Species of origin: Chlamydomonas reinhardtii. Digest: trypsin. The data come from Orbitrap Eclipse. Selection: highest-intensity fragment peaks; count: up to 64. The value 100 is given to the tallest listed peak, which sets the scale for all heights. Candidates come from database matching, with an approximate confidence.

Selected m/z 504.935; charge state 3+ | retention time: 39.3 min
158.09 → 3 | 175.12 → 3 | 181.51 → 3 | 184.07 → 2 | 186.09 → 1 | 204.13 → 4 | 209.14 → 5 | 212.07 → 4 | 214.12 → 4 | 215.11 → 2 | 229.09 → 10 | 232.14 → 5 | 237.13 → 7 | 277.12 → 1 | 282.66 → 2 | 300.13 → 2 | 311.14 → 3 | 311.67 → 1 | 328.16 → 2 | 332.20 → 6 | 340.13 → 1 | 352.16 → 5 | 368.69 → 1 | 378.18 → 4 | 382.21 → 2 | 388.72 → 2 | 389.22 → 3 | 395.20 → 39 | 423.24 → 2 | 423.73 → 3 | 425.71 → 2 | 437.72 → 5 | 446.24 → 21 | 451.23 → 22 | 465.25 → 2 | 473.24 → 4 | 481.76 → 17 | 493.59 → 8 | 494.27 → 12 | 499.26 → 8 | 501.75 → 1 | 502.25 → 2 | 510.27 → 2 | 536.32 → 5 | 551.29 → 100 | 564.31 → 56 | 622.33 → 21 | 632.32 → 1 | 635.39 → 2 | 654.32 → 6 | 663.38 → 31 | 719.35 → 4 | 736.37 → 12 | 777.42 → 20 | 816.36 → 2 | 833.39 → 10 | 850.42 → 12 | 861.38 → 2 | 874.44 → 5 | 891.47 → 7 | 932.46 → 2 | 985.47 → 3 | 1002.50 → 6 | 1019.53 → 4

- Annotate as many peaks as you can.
  y1 175.12 | y2 232.14 | y3 395.20 | y4 494.27 | y5 551.29 | y6 622.33 | y6(2+) 311.67 | y7 736.37 | y7(2+) 368.69 | y8 850.42 | y8(2+) 425.71 | b2 237.13 | b3 352.16 | b4 451.23 | b5 564.31 | b5(2+) 282.66 | b6 663.38 | b6(2+) 332.20 | b7 777.42 | b7(2+) 389.22 | b8 891.47 | b8(2+) 446.24 | b9(2+) 481.76 | b10 1019.53 | b10(2+) 510.27 | y1-17 158.09 | y2-17 215.11 | y3-17 378.18 | y7-17 719.35 | y8-17 833.39 | y9-17 932.46 | b8-17 874.44 | b8-17(2+) 437.72 | b9-17(2+) 473.24 | b10-17 1002.50 | b10-17(2+) 501.75 | a2 209.14 | a4 423.24 | a5 536.32 | a6 635.39 | precursor-17(3+) 499.26 | int(NA) 186.09 | int(VN) 214.12 | int(NN) 229.09 | int(NNA) 300.13 | int(VNN) 328.16 | b10-17(2+) 13C 502.25

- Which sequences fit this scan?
  HVDVLVNNAGVYGR (confident)

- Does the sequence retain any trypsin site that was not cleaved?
  No site was missed.

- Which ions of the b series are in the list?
  b2, b3, b4, b5, b6, b7, b8, b9 and b10.